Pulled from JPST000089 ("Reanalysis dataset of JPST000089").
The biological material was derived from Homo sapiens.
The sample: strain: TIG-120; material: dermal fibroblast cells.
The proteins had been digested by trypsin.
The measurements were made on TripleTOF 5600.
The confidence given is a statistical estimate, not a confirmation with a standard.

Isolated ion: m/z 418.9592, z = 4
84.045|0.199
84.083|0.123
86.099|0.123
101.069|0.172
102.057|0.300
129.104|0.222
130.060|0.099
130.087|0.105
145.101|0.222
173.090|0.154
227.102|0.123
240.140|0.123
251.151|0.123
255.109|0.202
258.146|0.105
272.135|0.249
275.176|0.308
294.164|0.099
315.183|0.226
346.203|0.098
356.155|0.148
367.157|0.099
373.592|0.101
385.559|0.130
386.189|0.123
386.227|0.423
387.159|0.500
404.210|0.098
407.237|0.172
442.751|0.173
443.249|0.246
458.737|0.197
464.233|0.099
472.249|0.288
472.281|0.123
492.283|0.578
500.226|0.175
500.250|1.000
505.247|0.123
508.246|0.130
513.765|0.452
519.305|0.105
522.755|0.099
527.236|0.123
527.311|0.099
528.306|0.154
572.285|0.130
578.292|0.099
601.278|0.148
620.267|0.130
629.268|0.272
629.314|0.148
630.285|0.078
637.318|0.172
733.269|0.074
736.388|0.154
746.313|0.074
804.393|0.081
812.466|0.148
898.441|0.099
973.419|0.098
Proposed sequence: DRDLEQTDKAPEQK, 99%
Modified residues: none | Formula: C68H113N21O28 | Explained intensity: 37% | Backbone bonds with an ion: 7 of 13 | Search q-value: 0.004 | Protein: Microtubule-associated protein 1A (MAP1A, P78559) | Protein positions: 1520-1533 | Protein's organism: Homo sapiens | Residues whose order the peaks leave open: D1-R2, E5-Q6, T7-D8, K9-P11, Q13-K14
Fragment matches: y2 at 275.176 | y3 at 404.210 | y8 2+ at 458.737 | b2 at 272.135 | b3 at 387.159 | b4 at 500.250 | b8 at 973.419 | y1-NH3 at 130.087 | y2-NH3 at 258.146 | y9-H2O 2+ at 513.765 | y10-H2O 2+ at 578.292 | b2-NH3 at 255.109 | a4 at 472.249 | imm E-H2O at 84.045 | imm L/I at 86.099 | imm Q at 101.069